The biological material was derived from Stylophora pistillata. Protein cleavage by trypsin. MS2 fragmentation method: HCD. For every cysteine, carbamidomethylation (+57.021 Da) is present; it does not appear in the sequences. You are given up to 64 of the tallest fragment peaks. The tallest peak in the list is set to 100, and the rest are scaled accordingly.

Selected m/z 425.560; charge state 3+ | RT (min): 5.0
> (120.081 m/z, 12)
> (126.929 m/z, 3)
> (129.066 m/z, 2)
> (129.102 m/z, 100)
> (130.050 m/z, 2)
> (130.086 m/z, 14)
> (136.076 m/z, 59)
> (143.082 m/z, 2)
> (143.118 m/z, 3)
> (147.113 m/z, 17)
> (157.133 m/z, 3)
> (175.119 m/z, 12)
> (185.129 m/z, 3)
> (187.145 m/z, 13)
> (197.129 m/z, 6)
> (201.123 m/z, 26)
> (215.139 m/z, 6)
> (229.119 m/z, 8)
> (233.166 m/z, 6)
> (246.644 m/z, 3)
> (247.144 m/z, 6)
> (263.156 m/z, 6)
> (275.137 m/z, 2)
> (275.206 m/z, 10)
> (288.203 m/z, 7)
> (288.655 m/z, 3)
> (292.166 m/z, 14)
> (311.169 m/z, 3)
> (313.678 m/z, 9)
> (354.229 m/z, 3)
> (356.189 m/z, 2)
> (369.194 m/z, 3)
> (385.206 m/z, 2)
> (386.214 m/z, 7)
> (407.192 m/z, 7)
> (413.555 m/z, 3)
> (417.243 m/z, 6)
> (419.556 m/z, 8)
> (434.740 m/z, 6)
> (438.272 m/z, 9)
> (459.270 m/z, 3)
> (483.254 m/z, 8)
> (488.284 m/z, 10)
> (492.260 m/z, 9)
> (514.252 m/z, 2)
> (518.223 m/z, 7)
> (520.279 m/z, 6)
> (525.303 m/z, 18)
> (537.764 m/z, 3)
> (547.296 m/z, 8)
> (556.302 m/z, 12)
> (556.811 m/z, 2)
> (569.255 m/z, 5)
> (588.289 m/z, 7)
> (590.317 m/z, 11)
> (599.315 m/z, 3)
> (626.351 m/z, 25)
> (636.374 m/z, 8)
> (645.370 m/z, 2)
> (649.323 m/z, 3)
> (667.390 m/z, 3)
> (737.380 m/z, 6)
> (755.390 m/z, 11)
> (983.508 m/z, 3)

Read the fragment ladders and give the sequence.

The neutral mass is 1273.658 Da for the 3+ precursor at m/z 425.560.

y ladder, starting at 19.018 for water plus a proton, read from the C-terminus:
y1 147.113: +128.095 = K
y2 275.206: +128.093 = K
y3 438.272: +163.066 = Y
y4 525.303: +87.031 = S
y5 626.351: +101.048 = T
y6 755.390: +129.039 = E
y8 983.508: +228.118 = a mass that would fit D + L/I, or E + V
Delta mass, final y ion to intact peptide (MH+): 291.16 = a mass that would fit K + Y

b ladder as read from the N-terminus, with a proton (1.007) as the base:
b2 292.166: +291.159 = a mass that would fit K + Y
b3 407.192: +115.026 = D
b4 520.279: +113.087 = L/I
b5 649.323: +129.044 = E

Reading, N- to C-terminus: (291.159 Da)DLETSYKK (unresolved stretches are given as masses). L = Leu or Ile.

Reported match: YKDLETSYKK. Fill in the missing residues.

- YK: calculated 291.158, observed 291.159
Its calculated mass is 1273.655 Da, and the precursor gives 1273.658.

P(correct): 99%
Peak assignments: 129.102 y1-H2O | 136.076 Y immonium | 201.123 DL-CO internal | 626.351 y5 | 525.303 y4 | 147.113 y1 | 292.166 b2 | 130.086 y1-NH3 | 556.302 y9^2+ | 755.390 y6 | 275.206 y2 | 438.272 y3 | 313.678 y5^2+ | 492.260 y8^2+ | 483.254 y8-H2O^2+ | 419.556 p-H2O^3+ | 229.119 DL internal | 547.296 y9-H2O^2+ | 407.192 b3 | 737.380 y6-H2O | 434.740 y7^2+ | 520.279 b4 | 263.156 y4^2+ | 369.194 y6-H2O^2+ | 649.323 b5 | 983.508 y8 | 275.137 b2-NH3